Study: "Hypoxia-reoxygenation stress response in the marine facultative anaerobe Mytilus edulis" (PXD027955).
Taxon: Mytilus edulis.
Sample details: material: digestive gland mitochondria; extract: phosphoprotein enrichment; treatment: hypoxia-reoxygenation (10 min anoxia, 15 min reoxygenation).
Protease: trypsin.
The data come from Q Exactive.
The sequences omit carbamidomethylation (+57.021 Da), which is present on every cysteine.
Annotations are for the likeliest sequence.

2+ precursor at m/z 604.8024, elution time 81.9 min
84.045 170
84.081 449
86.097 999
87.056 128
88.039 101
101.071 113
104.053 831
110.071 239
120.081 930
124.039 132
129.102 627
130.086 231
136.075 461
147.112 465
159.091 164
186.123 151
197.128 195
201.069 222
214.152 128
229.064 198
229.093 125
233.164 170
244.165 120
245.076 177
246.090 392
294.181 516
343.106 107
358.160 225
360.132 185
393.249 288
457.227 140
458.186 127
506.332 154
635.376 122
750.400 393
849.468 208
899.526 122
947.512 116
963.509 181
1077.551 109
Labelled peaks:
- 84.05: imm. E-H2O
- 84.08: imm. K-NH3
- 86.10: imm. L/I
- 87.06: imm. N
- 88.04: imm. D
- 104.05: imm. M
- 120.08: imm. F
- 129.10: y1-H2O
- 130.09: y1-NH3
- 147.11: y1
- 229.06: b2-NH3
- 229.09: internal NN
- 245.08: internal DE
- 246.09: b2
- 294.18: y2
- 343.11: b3-NH3
- 358.16: internal DEI
- 360.13: b3
- 393.25: y3
- 457.23: internal VDEI
- 458.19: internal NVDE
- 506.33: y4
- 635.38: y5
- 750.40: y6
- 849.47: y7
- 963.51: y8
- 1077.55: y9
Candidate: MNNVDEIVFK (99%)
Modified residues: none; Molecular formula: C53H85N13O17S; Theoretical neutral mass: 1207.5907 Da; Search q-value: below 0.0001; Source protein: SLC8A (MEDL_14092, A0A8S3QRW6); Position in protein: 287-296; Neutral mass: 1207.590 Da; Order not shown by the fragments: none